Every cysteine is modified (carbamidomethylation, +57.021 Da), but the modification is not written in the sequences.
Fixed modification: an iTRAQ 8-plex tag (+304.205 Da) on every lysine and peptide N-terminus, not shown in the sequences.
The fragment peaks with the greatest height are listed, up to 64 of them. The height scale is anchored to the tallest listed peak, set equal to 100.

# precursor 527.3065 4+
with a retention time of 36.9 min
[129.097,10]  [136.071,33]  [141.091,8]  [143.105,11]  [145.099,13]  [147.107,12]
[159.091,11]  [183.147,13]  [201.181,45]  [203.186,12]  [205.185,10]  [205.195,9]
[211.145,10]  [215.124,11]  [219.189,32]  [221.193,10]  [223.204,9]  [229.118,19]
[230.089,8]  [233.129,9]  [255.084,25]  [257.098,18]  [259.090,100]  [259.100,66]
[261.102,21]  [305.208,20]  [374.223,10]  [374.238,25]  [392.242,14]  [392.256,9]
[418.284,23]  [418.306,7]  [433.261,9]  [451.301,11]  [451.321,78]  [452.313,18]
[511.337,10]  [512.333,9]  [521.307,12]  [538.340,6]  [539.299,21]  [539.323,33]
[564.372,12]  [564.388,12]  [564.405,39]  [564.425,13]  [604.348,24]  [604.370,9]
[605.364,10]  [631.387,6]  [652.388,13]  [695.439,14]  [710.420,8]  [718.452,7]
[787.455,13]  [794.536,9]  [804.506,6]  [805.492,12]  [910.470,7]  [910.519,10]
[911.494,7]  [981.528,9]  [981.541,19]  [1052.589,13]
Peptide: SFLGSNAAYVEVLK - probable
Molecular formula: C83[13C]14H156N22[15N]2O27 | Calculated monoisotopic mass: 2105.1982 Da | Backbone bonds with an ion: 6 of 13 | Source protein: Galactokinase (Ahy_B01g055503, A0A445AWB8) | Protein's organism: Arachis hypogaea | Measured neutral mass: 2105.197 Da
Fragment annotation:
[129.097,10][?]  [136.071,33][?]  [141.091,8][?]  [143.105,11][?]  [145.099,13][?]  [147.107,12][?]
[159.091,11][?]  [183.147,13][?]  [201.181,45][?]  [203.186,12][?]  [205.185,10][?]  [205.195,9][?]
[211.145,10][?]  [215.124,11][?]  [219.189,32][?]  [221.193,10][?]  [223.204,9][?]  [229.118,19][?]
[230.089,8][?]  [233.129,9][?]  [255.084,25][?]  [257.098,18][?]  [259.090,100][?]  [259.100,66][?]
[261.102,21][?]  [305.208,20][?]  [374.223,10][?]  [374.238,25][?]  [392.242,14][b1]  [392.256,9][?]
[418.284,23][?]  [418.306,7][?]  [433.261,9][?]  [451.301,11][?]  [451.321,78][y1]  [452.313,18][?]
[511.337,10][?]  [512.333,9][?]  [521.307,12][b2-H2O]  [538.340,6][?]  [539.299,21][?]  [539.323,33][b2]
[564.372,12][?]  [564.388,12][?]  [564.405,39][y2]  [564.425,13][?]  [604.348,24][?]  [604.370,9][?]
[605.364,10][?]  [631.387,6][?]  [652.388,13][b3]  [695.439,14][?]  [710.420,8][?]  [718.452,7][?]
[787.455,13][?]  [794.536,9][?]  [804.506,6][?]  [805.492,12][?]  [910.470,7][?]  [910.519,10][?]
[911.494,7][?]  [981.528,9][b7]  [981.541,19][?]  [1052.589,13][?]

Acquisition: Organism(s): Arachis hypogaea. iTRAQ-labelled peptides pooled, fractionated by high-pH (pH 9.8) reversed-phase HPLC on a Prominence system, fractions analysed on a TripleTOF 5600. Sample conditions: run type: fraction series; material: shell; extract: high-pH reversed-phase peptide fraction; itraq channels: mixed treatment conditions. Digestion protease: trypsin. The instrument used was TripleTOF 5600.